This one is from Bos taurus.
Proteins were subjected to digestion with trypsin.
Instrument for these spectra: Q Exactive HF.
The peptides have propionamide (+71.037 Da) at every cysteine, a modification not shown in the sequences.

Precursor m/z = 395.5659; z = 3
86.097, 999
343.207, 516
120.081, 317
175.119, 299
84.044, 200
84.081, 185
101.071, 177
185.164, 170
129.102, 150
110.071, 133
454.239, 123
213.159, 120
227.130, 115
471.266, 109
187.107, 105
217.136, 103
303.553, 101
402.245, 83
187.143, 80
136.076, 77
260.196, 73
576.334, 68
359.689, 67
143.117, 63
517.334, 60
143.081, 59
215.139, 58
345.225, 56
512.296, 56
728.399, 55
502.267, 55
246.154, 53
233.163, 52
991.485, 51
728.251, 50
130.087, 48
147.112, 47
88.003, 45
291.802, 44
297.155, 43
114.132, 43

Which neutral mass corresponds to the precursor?
Taking the proton mass 1.00728 off the m/z and then multiplying by 3 gives 1183.676 Da.

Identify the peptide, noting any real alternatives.
VLMLTGVQPAR
P(correct): 0.99

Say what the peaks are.
175.119 y1 +R | 246.154 y2 +A | 343.207 y3 +P | 471.266 y4 +Q | 728.399 y7 +TGV | 213.159 b2 +VL | 454.239 y4-NH3 | 185.164 a2 | 187.143 internal LT-CO | 215.139 internal LT | 297.155 internal QPA | 84.044 Imm-Q-NH3 | 86.097 Imm-L/I | 101.071 Imm-Q

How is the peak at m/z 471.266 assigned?
m/z 471.266 is assigned as y4, that is, the last 4 residues (QPAR), charge 1+.

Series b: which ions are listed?
b2.

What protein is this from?
Solute carrier family 13 (Sodium-dependent dicarboxylate transporter), member 3 (SLC13A3, A1A4I3), residues 116 to 126.